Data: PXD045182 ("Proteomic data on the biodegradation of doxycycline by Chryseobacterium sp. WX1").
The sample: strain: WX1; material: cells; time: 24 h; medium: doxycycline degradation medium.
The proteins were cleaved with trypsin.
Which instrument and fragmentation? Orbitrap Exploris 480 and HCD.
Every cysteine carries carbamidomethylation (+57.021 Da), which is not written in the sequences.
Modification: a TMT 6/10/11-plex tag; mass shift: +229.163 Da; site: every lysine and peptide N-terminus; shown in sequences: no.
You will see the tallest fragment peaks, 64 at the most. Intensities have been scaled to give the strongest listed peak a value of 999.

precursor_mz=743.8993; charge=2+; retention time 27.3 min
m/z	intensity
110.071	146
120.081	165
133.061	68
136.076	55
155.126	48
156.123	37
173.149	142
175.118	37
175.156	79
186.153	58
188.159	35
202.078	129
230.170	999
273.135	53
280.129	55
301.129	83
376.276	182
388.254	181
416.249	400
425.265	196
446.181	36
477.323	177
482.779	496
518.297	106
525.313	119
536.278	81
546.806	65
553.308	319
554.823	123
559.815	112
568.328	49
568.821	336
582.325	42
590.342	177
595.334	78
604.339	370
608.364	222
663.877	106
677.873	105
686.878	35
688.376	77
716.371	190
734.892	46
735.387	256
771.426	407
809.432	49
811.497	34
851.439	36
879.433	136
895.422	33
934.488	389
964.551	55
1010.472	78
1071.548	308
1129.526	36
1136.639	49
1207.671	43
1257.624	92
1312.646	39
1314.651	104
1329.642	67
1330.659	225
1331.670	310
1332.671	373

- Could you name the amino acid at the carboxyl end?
  Lysine, i.e. K.

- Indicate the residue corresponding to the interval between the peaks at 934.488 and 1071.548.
  The gap comes to 137.060. The residue that fits is histidine (H), residue mass 137.059.

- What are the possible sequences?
  WHYYMTK (confident)

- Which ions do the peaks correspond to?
  110.07 imm(H), 136.08 imm(Y), 230.17 intact tag, 273.14 internal-HY-28, 301.13 internal-HY, 376.28 y1, 388.25 a1, 416.25 b1, 477.32 y2, 525.31 a2, 536.28 y6^2, 553.31 b2, 608.36 y3, 688.38 a3, 716.37 b3, 734.89 p-18^2, 735.39 p-17^2, 771.43 y4, 851.44 a4, 879.43 b4, 934.49 y5, 1010.47 b5, 1071.55 y6

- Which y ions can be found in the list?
  y1, y2, y3, y4, y5 and y6.